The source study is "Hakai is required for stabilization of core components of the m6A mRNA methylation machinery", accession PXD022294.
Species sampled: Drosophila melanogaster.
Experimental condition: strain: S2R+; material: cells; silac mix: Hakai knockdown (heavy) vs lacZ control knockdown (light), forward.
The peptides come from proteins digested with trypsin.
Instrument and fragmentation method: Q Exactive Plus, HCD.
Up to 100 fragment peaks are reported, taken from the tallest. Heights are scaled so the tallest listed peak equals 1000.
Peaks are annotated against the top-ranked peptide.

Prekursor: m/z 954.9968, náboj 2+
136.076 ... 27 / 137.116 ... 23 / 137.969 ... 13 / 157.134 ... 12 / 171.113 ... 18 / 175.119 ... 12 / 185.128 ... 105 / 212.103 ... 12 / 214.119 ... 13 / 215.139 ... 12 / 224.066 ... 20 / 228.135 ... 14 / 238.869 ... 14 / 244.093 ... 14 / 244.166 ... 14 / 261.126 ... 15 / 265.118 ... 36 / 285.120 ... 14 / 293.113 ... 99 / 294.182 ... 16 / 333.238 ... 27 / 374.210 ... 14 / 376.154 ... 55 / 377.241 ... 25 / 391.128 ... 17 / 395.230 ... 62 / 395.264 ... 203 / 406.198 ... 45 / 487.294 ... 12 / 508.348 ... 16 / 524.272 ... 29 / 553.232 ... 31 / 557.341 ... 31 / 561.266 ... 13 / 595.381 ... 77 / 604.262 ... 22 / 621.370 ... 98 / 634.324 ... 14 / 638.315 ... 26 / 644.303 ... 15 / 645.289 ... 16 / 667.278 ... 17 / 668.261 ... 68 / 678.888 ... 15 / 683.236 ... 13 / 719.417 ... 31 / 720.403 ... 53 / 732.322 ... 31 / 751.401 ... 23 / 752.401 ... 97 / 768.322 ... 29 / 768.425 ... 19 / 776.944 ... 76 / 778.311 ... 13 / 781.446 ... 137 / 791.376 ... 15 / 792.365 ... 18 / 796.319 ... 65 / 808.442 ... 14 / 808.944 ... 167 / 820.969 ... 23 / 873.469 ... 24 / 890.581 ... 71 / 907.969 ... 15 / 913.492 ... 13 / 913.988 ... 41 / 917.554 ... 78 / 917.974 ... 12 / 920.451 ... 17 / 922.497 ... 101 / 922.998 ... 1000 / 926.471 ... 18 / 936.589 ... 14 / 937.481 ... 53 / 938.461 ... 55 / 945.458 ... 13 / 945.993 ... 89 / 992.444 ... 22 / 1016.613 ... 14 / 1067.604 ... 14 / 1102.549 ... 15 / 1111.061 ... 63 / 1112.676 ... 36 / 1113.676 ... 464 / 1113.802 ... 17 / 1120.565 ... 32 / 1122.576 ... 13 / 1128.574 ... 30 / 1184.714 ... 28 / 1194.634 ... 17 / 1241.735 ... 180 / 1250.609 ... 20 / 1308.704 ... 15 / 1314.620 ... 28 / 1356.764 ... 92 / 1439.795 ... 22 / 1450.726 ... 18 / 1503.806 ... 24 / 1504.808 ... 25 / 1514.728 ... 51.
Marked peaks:
185.13 → y1 +R[Label:13C(6)15N(4)]
395.26 → y3 +PI
508.35 → y4 +I
595.38 → y5 +S
781.45 → y7 +GE
917.55 → y8 +K[Label:13C(6)15N(2)]
1113.68 → y10 +PV
557.34 → y10++
1184.71 → y11 +A
1241.74 → y12 +G
621.37 → y12++
1356.76 → y13 +D
678.89 → y13++
1503.81 → y14 +M[Oxidation]
752.40 → y14++
808.94 → y15++ +I
873.47 → y16++ +E
293.11 → b2 +YE
406.20 → b3 +I
553.23 → b4 +M[Oxidation]
668.26 → b5 +D
796.32 → b7 +GA
992.44 → b9 +PV
1314.62 → b12 +K[Label:13C(6)15N(2)]GE
1514.73 → b14 +SI
1439.80 → y14-CH4SO
720.40 → y14-CH4SO++
776.94 → y15-CH4SO++
604.26 → b5-CH4SO
732.32 → b7-CH4SO
778.31 → b7-H2O
1250.61 → b12-CH4SO
1450.73 → b14-CH4SO
265.12 → a2
768.32 → a7
923.00 → p-CH4SO++
945.99 → p-H2O++
244.09 → int. DGA
261.13 → int. IM[Oxidation]
333.24 → int. PVK[Label:13C(6)15N(2)]
376.15 → int. IM[Oxidation]D
391.13 → int. M[Oxidation]DGA
136.08 → immonium Y
1504.81 → y14 iso1
Proposed peptides:
#1 YEIM[Oxidation]DGAPVK[Label:13C(6)15N(2)]GESIPIR[Label:13C(6)15N(4)] [secure]
Formula: C71[13C]12H135N15[15N]6O27S | Matched intensity: 75% | Bonds covered: 13 of 16 | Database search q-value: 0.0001 | Taxon: Drosophila melanogaster